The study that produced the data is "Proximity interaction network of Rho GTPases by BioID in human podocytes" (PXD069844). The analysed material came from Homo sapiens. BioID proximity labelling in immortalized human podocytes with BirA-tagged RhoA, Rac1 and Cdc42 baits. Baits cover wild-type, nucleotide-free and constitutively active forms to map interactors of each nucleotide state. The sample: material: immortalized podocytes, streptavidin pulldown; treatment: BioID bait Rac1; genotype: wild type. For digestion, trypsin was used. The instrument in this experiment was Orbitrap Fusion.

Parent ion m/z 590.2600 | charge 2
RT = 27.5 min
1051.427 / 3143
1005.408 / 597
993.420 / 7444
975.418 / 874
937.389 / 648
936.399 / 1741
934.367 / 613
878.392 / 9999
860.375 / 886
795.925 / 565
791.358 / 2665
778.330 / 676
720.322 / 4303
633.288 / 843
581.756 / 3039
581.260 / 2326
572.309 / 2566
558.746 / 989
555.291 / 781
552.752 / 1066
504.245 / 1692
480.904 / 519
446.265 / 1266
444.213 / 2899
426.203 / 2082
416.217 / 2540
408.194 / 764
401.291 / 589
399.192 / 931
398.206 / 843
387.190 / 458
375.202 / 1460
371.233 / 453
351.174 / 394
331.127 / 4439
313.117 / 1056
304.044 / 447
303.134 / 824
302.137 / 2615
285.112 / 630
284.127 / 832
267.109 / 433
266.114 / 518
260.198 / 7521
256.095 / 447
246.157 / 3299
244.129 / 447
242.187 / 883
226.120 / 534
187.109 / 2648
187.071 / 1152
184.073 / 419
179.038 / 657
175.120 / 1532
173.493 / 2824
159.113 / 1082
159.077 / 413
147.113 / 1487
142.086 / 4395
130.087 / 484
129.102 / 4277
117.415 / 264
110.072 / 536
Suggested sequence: K(cm)DSASEEEAR
Chance of being right: 75%
Alternative assignments: something else - 25%
Measured neutral mass: 1178.505 Da
Fragment matches: {"int SA": 159.077, "a1+": 159.113, "y1+": 175.120, "y2+": 246.157, "b2-H2O+": 284.127, "b2-NH3+": 285.112, "b2+": 302.137, "y3+": 375.202, "y4+": 504.245, "prec-H2O++": 581.260, "prec-NH3++": 581.756, "y5+": 633.288, "y6+": 720.322, "y7+": 791.358, "y8-H2O+": 860.375, "y8+": 878.392, "b8+": 934.367, "y9+": 993.420, "b9+": 1005.408}